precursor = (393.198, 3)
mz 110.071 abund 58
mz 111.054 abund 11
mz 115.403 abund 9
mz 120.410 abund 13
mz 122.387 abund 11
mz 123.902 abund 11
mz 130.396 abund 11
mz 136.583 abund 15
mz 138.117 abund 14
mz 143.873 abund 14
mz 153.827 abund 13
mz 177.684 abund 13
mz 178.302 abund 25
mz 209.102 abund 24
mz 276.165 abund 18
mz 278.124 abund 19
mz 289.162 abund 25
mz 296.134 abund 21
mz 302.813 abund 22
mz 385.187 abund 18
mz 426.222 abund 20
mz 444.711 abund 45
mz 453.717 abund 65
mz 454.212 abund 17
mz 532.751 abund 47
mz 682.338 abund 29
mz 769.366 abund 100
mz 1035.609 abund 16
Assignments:
y2: 289.162
y3: 426.222
y5: 682.338
y6: 769.366
y6^2+: 385.187
y7^2+: 453.717
y7^3+: 302.813
y9^2+: 532.751
y7-H2O^2+: 444.711
internal AH: 209.102
internal SAH-H2O: 278.124
internal SAH: 296.134
imm H: 110.071
Suggested sequence: ISAHSQQHNR [high, 99%]
Modified residues: none
Elemental formula: C47H76N20O16
Theoretical neutral mass: 1176.5748 Da
Species: Homo sapiens
Neutral mass: 1176.572 Da

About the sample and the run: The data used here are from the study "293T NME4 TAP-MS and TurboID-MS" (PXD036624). Organism of origin: Homo sapiens. Sample details: strain: HEK293T; material: cells; treatment: bait: NME4. The peptides come from proteins digested with trypsin. Mass spectrometer: Q Exactive HF. Fragmentation method: HCD.